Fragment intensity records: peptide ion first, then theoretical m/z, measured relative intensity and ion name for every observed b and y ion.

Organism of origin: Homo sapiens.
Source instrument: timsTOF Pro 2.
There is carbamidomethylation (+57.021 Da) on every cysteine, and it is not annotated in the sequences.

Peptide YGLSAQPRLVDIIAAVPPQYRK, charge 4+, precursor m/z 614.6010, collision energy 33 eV
<pre>
{394.724, 88} y6^2+
{421.208, 38} b4
{492.245, 37} b5
{600.822, 27} b11^2+
{657.364, 25} b12^2+
{691.389, 65} y5
{713.906, 28} b13^2+
{788.441, 100} y6
{887.510, 26} y7
{958.547, 16} y8
{1029.584, 24} y9
{1085.610, 28} b10
{1146.663, 18} y21^2+
{1200.637, 30} b11
{1255.752, 4} y11
{1313.721, 4} b12
</pre>

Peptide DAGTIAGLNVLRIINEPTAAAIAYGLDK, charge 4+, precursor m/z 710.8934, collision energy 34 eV
<pre>
{244.093, 43} b3
{262.140, 56} y2
{333.676, 17} y6^2+
{345.140, 26} b4
{375.224, 14} y3
{390.219, 23} y7^2+
{432.245, 28} y4
{458.225, 17} b5
{529.262, 25} b6
{586.283, 38} b7
{591.336, 44} b12^2+
{595.309, 64} y5
{595.824, 36} y12^2+
{647.878, 23} b13^2+
{666.346, 100} y6
{699.367, 24} b8
{704.420, 24} b14^2+
{761.441, 16} b15^2+
{779.430, 36} y7
{813.410, 14} b9
{825.962, 41} b16^2+
{850.467, 74} y8
{908.502, 17} y17^2+
{912.479, 15} b10
{921.504, 54} y9
{925.013, 19} b18^2+
{960.531, 21} b19^2+
{965.044, 3} y18^2+
{992.541, 18} y10
{996.050, 29} b20^2+
{1014.578, 22} y19^2+
{1025.563, 6} b11
{1031.568, 31} b21^2+
{1071.599, 24} y20^2+
{1088.110, 24} b22^2+
{1093.589, 17} y11
{1156.652, 26} y22^2+
{1181.664, 6} b12
{1190.642, 30} y12
{1294.748, 22} b13
{1319.684, 14} y13
{1407.832, 11} b14
{1521.875, 20} b15
</pre>

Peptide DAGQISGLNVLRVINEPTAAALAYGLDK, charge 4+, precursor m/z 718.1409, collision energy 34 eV
<pre>
{262.140, 26} y2
{372.151, 59} b4
{432.245, 26} y4
{485.235, 42} b5
{572.267, 33} b6
{595.309, 56} y5
{595.824, 38} y12^2+
{612.838, 31} b12^2+
{662.373, 17} b13^2+
{666.346, 69} y6
{717.367, 45} y14^2+
{718.915, 21} b14^2+
{775.936, 31} b15^2+
{779.430, 44} y7
{840.457, 21} b16^2+
{850.467, 100} y8
{856.416, 17} b9
{901.494, 26} y17^2+
{921.504, 19} y9
{939.508, 22} b18^2+
{955.484, 28} b10
{958.036, 29} y18^2+
{975.026, 41} b19^2+
{992.541, 37} y10
{1010.545, 13} b20^2+
{1046.063, 30} b21^2+
{1064.592, 16} y20^2+
{1068.568, 26} b11
{1093.589, 15} y11
{1190.642, 11} y12
{1193.160, 26} y23^2+
{1323.738, 5} b13
{1436.822, 7} b14
{1550.865, 12} b15
</pre>

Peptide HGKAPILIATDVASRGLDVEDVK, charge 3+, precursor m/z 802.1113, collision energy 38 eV
<pre>
{246.181, 49} y2
{323.183, 63} b3
{415.766, 100} b8^2+
{451.285, 44} b9^2+
{589.319, 56} y5
{644.349, 68} y12^2+
{704.346, 50} y6
{717.441, 76} b7
{765.941, 35} b15^2+
{830.525, 44} b8
{1006.057, 29} y19^2+
{1022.563, 66} b20^2+
{1041.576, 12} y20^2+
{1080.076, 75} b21^2+
{1105.623, 71} y21^2+
{1117.585, 45} y10
{1129.611, 41} b22^2+
{1134.134, 46} y22^2+
{1188.622, 25} y11
{1287.742, 14} b13
{1374.774, 35} b14
{1402.717, 56} y13
</pre>

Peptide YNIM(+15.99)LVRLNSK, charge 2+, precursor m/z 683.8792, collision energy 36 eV
<pre>
{234.145, 74} y2
{278.114, 100} b2
{348.188, 68} y3
{391.198, 77} b3
{461.272, 20} y4
{538.233, 45} b4
{617.373, 96} y5
{716.441, 71} y6
{829.525, 8} y7
{906.487, 89} b7
{976.561, 98} y8
{1019.571, 30} b8
{1089.645, 60} y9
{1133.614, 44} b9
{1203.688, 62} y10
{1220.646, 53} b10
</pre>

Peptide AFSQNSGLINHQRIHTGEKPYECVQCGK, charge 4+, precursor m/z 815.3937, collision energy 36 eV
<pre>
{219.113, 56} b2
{492.223, 6} y4
{548.246, 59} b5
{570.744, 59} y9^2+
{634.792, 100} y10^2+
{727.824, 46} y12^2+
{751.323, 29} y6
{805.384, 49} b8
{1043.428, 54} y8
{1060.043, 62} b19^2+
</pre>

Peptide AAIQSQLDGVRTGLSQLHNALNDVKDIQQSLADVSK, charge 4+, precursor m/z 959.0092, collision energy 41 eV
<pre>
{333.213, 100} y3
{384.224, 26} b4
{599.315, 31} b6
{712.399, 22} b7
{715.896, 45} y13^2+
{719.393, 25} y7
{847.452, 14} y8
{886.973, 42} y16^2+
{938.505, 38} b18^2+
{975.511, 22} y9
{995.527, 31} b19^2+
{1048.043, 50} y19^2+
{1139.617, 34} b11
{1168.614, 25} y21^2+
{1202.122, 57} b23^2+
{1251.657, 25} b24^2+
</pre>

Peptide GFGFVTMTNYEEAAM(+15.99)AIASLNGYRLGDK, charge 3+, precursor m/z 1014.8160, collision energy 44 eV
<pre>
{262.119, 33} b3
{409.187, 100} b4
{588.346, 12} y5
{609.303, 13} b6
{740.344, 45} b7
{841.391, 27} b8
{962.975, 38} y18^2+
{1035.558, 59} y9
{1044.507, 45} y19^2+
{1101.528, 8} y20^2+
{1122.590, 42} y10
{1152.052, 28} y21^2+
{1193.627, 13} y11
{1217.573, 45} y22^2+
{1268.096, 80} y23^2+
{1306.711, 41} y12
{1317.630, 44} y24^2+
{1419.676, 61} y26^2+
</pre>

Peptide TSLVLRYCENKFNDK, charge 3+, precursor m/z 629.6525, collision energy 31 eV
<pre>
{262.140, 29} y2
{302.171, 37} b3
{335.716, 36} b6^2+
{376.183, 39} y3
{383.198, 19} y6^2+
{401.239, 31} b4
{523.251, 26} y4
{561.784, 47} b9^2+
{609.266, 29} y9^2+
{651.346, 19} y5
{670.425, 30} b6
{687.317, 55} y10^2+
{743.859, 84} y11^2+
{756.387, 43} b12^2+
{765.389, 37} y6
{793.393, 100} y12^2+
{813.409, 22} b13^2+
{833.488, 17} b7
{849.935, 52} y13^2+
{870.922, 25} b14^2+
{893.451, 60} y14^2+
{894.432, 26} y7
{1054.462, 18} y8
{1217.526, 26} y9
{1236.604, 3} b10
</pre>

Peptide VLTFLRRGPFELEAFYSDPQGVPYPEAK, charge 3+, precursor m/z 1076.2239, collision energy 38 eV
<pre>
{444.245, 79} y4
{461.276, 9} b4
{704.361, 51} y6
{1071.555, 100} b18^2+
{1392.213, 96} b24^2+
</pre>